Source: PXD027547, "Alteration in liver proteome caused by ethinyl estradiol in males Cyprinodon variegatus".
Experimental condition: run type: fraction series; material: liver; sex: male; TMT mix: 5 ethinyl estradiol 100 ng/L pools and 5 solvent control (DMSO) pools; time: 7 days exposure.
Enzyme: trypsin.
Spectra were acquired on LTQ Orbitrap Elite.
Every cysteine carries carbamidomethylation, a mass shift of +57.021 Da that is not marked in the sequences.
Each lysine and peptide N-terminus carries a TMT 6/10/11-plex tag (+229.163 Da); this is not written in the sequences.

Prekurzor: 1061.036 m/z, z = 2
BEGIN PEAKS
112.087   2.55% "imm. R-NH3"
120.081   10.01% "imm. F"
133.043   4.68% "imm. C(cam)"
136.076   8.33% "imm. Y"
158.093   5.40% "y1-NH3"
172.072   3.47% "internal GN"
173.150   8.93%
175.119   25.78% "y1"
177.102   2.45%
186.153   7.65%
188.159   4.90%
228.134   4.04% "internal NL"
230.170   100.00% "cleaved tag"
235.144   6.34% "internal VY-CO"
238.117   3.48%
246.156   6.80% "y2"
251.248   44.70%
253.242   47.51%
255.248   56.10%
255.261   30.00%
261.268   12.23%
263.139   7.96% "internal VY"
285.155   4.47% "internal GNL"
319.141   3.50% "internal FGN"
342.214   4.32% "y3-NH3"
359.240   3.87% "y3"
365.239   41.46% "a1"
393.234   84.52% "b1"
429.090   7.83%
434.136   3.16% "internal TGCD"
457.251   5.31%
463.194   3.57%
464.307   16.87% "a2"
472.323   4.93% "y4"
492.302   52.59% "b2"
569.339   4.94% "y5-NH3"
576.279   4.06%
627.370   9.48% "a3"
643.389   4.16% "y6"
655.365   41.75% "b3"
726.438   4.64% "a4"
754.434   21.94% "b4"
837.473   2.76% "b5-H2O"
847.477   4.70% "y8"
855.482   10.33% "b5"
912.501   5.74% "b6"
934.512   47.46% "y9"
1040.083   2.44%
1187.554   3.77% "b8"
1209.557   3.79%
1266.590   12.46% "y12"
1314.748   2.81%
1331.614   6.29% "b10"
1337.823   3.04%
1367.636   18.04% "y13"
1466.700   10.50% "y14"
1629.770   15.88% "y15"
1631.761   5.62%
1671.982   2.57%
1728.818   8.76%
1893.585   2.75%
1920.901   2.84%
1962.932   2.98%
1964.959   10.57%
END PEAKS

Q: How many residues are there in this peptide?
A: 17 residues in total.

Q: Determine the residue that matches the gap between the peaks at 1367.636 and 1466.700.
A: For a gap of 99.064, the match is valine (V), with residue mass 99.068.

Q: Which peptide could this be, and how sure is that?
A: YVYVTGCDSGFGNLLAR - 99%

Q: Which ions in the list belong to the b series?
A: b1, b2, b3, b4, b5, b6, b8 and b10.

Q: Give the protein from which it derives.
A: Retinol dehydrogenase 7-like (A0A3Q2CP54), residues 31 to 47.